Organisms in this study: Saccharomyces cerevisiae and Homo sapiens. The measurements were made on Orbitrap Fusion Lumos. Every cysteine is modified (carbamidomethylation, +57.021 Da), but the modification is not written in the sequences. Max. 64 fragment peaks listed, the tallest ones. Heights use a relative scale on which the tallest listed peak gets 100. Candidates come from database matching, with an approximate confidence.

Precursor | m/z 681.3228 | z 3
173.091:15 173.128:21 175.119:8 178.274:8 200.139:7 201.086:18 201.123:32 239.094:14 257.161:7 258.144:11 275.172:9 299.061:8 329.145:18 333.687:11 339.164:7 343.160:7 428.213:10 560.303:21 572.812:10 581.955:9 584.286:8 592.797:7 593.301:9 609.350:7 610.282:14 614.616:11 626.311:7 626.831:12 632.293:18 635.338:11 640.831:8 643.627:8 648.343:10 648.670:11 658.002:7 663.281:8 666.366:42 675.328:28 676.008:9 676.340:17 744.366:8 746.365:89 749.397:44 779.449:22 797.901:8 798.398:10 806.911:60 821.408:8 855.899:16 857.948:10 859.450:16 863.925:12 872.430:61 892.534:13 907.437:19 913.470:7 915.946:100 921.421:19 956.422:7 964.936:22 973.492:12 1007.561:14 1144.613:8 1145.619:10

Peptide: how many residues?
A total of 18 residues.

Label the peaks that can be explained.
915.946 -> y17-98^2+; 872.430 -> y16-98^2+; 806.911 -> y15-98^2+; 749.397 -> y14-98^2+; 666.366 -> y6; 201.123 -> b2; 964.936 -> y17^2+; 779.449 -> y7; 173.128 -> a2; 921.421 -> y16^2+; 855.899 -> y15^2+; 1007.561 -> y9; 892.534 -> y8; 333.687 -> y6^2+; 614.616 -> y16^3+; 572.812 -> y10^2+; 1145.619 -> y10 isotope; 175.119 -> y1; 643.627 -> y17^3+; 1144.613 -> y10; 956.422 -> y17-17^2+; 609.350 -> y5

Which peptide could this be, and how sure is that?
ISMDGS(+79.97)LNHDLLGPHSLR
How sure: 0.99